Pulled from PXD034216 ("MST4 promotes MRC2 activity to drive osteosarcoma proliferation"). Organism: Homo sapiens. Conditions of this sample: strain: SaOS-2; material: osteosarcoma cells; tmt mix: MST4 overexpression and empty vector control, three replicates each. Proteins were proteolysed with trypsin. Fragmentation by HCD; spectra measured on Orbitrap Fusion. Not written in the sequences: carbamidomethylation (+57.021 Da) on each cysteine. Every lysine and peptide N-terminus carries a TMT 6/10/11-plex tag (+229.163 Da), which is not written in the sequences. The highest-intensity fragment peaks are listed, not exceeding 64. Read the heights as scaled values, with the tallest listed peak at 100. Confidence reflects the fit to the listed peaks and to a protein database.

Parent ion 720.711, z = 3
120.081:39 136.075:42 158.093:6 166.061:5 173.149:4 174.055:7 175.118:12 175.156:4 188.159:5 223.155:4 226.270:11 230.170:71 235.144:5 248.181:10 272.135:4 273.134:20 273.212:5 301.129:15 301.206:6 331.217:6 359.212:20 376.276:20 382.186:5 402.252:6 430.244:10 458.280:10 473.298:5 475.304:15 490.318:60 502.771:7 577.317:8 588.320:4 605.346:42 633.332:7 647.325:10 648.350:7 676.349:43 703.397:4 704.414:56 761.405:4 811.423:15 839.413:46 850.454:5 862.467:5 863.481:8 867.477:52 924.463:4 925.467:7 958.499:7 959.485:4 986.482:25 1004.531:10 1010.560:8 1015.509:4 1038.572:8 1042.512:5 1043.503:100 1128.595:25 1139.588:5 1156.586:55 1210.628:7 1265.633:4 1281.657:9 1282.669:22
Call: EVW(diox)YFGLHYVDNK
Confidence: fairly confident
Modifications: dioxidation on W3
Molecular formula: C97[13C]8H148N20[15N]2O27
Theoretical neutral mass: 2159.1093 Da
Bond coverage: 12 of 12
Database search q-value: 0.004
Protein: Ezrin (EZR, P15311)
Organism: Homo sapiens
Measured neutral mass: 2159.111 Da
Peak labels:
mz,ion
1043.503,b6
230.170,tag ion
490.318,y2
704.414,y4
1156.586,b7
867.477,y5
839.413,b4
676.349,b3
605.346,y3
136.075,immonium Y
120.081,immonium F
1128.595,a7
986.482,b5
359.212,b1
376.276,y1
273.134,int(HY-CO)
301.129,int(HY)
811.423,a4
647.325,b8²⁺
1004.531,y6
458.280,b2
648.350,a3
502.771,y6²⁺
331.217,a1
850.454,y5-NH3
1015.509,a6
588.320,y3-NH3